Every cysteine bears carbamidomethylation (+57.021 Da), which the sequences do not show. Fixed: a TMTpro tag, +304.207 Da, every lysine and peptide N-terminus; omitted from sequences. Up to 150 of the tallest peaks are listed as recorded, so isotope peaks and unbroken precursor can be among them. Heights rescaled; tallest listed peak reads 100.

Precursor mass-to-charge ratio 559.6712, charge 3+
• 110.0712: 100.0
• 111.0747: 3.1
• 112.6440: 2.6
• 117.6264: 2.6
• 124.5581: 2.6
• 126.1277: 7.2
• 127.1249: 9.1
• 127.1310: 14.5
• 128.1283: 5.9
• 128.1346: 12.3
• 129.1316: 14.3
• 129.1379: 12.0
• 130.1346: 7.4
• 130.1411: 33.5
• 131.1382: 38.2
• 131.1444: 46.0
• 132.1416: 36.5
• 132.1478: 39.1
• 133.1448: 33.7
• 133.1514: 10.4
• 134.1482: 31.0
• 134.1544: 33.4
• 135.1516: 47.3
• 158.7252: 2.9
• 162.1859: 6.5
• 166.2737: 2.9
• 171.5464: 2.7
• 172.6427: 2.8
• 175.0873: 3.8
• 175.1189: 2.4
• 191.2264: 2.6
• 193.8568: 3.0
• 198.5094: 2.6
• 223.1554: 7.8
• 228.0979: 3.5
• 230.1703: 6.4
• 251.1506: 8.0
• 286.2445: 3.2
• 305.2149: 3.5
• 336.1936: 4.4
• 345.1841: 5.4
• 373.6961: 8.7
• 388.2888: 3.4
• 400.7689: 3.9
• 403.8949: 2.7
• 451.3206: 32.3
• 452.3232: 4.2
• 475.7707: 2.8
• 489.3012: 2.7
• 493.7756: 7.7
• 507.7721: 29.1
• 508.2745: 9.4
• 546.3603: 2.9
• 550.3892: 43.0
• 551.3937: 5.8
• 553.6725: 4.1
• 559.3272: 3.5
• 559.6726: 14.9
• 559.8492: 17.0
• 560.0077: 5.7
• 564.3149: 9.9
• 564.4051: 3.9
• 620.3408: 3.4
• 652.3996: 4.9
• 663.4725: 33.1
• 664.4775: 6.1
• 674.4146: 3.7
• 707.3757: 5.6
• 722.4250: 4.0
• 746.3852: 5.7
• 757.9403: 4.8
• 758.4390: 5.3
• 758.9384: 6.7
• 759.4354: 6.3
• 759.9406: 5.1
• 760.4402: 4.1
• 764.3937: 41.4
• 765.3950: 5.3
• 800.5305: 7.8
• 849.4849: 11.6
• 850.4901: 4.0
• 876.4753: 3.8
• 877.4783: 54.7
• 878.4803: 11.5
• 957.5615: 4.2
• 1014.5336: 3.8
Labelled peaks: 110.0712 = imm H, 111.0747 = imm H iso1, 126.1277 = reporter, 127.1249 = reporter, 127.1310 = reporter, 128.1283 = reporter, 128.1346 = reporter, 129.1316 = reporter, 129.1379 = reporter, 130.1346 = reporter, 130.1411 = reporter, 131.1382 = reporter, 131.1444 = reporter, 132.1416 = reporter, 132.1478 = reporter, 133.1448 = reporter, 133.1514 = reporter, 134.1482 = reporter, 134.1544 = reporter, 135.1516 = reporter, 223.1554 = internal LH-CO, 251.1506 = internal LH, 305.2149 = cleaved tag, 400.7689 = y4(2+), 451.3206 = y1, 452.3232 = y1 iso1, 489.3012 = b2, 507.7721 = b7(2+), 508.2745 = b7(2+) iso1, 550.3892 = y2, 551.3937 = y2 iso1, 553.6725 = precursor-H2O(3+), 559.6726 = precursor(3+), 560.0077 = precursor(3+) iso1, 564.3149 = b8(2+), 620.3408 = b3, 663.4725 = y3, 664.4775 = y3 iso1, 707.3757 = b4, 746.3852 = b5-H2O, 764.3937 = b5, 765.3950 = b5 iso1, 800.5305 = y4, 849.4849 = a6, 850.4901 = a6 iso1, 877.4783 = b6, 878.4803 = b6 iso1, 1014.5336 = b7
First choice: PSMSGLHLVK
Reliability: very strong, 99%
Other possibilities: none
Modified residues: only the fixed ones | Calculated monoisotopic mass: 1675.9940 Da | Protein match: Acetyl-CoA carboxylase 2 (Acacb, E9Q4Z2) | Residues: 209-218 | Taxon: Mus musculus

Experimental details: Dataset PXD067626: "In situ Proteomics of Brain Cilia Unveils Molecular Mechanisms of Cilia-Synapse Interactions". The biological source of the sample is Mus musculus. Recorded for this sample: extract: streptavidin-enriched biotinylated proteins; fraction: fraction 1. The proteins underwent trypsin digestion. For these spectra the fragmentation method was HCD.